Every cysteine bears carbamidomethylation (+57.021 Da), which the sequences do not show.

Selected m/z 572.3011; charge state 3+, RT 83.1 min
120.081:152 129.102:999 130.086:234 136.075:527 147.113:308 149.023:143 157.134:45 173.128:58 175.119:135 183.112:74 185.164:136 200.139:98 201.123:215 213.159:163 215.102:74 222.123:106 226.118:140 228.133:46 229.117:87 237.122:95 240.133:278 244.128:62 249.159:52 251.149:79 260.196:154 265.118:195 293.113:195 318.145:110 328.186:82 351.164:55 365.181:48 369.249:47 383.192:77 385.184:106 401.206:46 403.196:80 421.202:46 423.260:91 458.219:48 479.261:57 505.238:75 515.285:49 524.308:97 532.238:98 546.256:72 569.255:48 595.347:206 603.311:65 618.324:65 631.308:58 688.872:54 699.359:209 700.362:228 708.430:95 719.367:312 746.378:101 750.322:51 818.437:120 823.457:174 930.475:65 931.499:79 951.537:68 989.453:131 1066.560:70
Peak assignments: 147.11 -> y1 +K; 260.20 -> y2 +I; 423.26 -> y3 +Y; 524.31 -> y4 +T; 595.35 -> y5 +A; 708.43 -> y6 +I; 823.46 -> y7 +D; 951.54 -> y8 +K; 1066.56 -> y9 +D; 421.20 -> b3 +EKY; 129.10 -> y1-H2O; 130.09 -> y1-NH3; 240.13 -> b2-H2O; 403.20 -> b3-H2O; 532.24 -> b4-H2O; 631.31 -> b5-H2O; 989.45 -> b8-H2O; 401.21 -> int. DIAT; 136.08 -> imm Y
Suggested sequence: EKYEVDKDIATYIK
Confidence in the match: 99%
Other candidates: none found
Formula: C78H123N17O26
Theoretical neutral mass: 1713.8825 Da
Matched intensity: 45%
Backbone bonds with an ion: 10 of 13
Residues the ladder does not order: E1-Y3, E4-V5

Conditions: Taxonomy: Schistosoma mansoni. Recorded for this sample: material: male head; time: adult, 45 days after mouse infection; sex: male. The digesting enzyme was trypsin.